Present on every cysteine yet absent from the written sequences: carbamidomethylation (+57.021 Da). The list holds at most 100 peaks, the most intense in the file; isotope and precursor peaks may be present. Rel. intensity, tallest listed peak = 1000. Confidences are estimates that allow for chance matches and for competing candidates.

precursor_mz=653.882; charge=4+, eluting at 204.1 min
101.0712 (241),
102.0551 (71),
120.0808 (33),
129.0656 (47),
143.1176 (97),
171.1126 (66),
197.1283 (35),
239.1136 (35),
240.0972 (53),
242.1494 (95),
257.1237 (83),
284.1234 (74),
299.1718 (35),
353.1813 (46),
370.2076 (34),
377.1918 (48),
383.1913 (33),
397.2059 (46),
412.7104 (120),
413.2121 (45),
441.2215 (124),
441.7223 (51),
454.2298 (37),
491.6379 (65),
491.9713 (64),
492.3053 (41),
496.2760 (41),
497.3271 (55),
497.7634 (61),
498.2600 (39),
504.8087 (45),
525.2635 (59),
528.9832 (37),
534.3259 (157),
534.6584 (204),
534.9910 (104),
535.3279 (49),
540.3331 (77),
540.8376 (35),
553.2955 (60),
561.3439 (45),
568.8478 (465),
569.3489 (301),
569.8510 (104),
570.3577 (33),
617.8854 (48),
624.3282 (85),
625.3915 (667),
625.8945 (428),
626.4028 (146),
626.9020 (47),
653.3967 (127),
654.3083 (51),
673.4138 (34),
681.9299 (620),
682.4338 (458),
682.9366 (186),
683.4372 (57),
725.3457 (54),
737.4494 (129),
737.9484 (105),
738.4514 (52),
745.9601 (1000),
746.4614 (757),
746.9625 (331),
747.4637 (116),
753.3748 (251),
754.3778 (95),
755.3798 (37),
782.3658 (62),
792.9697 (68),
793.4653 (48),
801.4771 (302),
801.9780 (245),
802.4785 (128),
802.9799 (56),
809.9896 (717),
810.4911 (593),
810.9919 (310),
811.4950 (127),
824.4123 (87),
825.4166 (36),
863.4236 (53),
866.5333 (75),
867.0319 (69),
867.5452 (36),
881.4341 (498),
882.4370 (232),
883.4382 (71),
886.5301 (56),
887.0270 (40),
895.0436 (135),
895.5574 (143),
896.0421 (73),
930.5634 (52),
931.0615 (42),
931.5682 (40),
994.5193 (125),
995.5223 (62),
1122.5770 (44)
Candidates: {"VPADLGAEAGLQQLLGALRELPRPK": "likely, 65%", "PVADLGAEAGLQQLLGALRELPRPK": "unlikely, 30%"}
These differ by one swap of neighbours.
Observed mass: 2611.499 Da
Marked peaks (top candidate):
mz,ion
745.9601,y13 2+
746.4614,y13 2+ isotope
809.9896,y14 2+
625.3915,y11 2+
681.9299,y12 2+
810.4911,y14 2+ isotope
881.4341,b10
568.8478,y10 2+
682.4338,y12 2+ isotope
625.8945,y11 2+ isotope
746.9625,y13 2+ 2nd isotope
810.9919,y14 2+ 2nd isotope
801.4771,y14-NH3 2+
569.3489,y10 2+ isotope
753.3748,b8
801.9780,y14-NH3 2+ isotope
101.0712,immonium Q
882.4370,b10 isotope
682.9366,y12 2+ 2nd isotope
895.0436,y16 2+
737.4494,y13-NH3 2+
802.4785,y14-NH3 2+ 2nd isotope
811.4950,y14 2+ 3rd isotope
994.5193,b11
747.4637,y13 2+ 3rd isotope
737.9484,y13-NH3 2+ isotope
569.8510,y10 2+ 2nd isotope
143.1176,internal LG-CO
242.1494,internal LQ
754.3778,b8 isotope
824.4123,b9
624.3282,b7
257.1237,internal QQ
540.3331,y9 2+
866.5333,y15 2+
284.1234,internal PAD
102.0551,immonium E
883.4382,b10 2nd isotope
867.0319,y15 2+ isotope
171.1126,internal LG
995.5223,b11 isotope
553.2955,b6
525.2635,internal PADLGA
683.4372,y12 2+ 3rd isotope
886.5301,y16-NH3 2+
802.9799,y14-NH3 2+ 3rd isotope
863.4236,b10-H2O
930.5634,y17 2+
738.4514,y13-NH3 2+ 2nd isotope
129.0656,internal GA
397.2059,internal PADL
1122.5770,b12
931.0615,y17 2+ isotope
496.2760,b5
887.0270,y16-NH3 2+ isotope
931.5682,y17 2+ 2nd isotope
454.2298,internal PADLG
755.3798,b8 2nd isotope
825.4166,b9 isotope
197.1283,b2
299.1718,internal GLQ
540.8376,y9 2+ isotope
673.4138,y12-NH3 2+
370.2076,internal LQQ
383.1913,b4
570.3577,y10 2+ 3rd isotope

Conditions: The sample was taken from Homo sapiens. Experimental condition: material: prostate tissue (FFPE radical prostatectomy); extract: whole cell protein extract, SAX fractionated; method: Super-SILAC spike-in reference, Q Exactive. Cleavage enzyme: trypsin. Fragmented using HCD.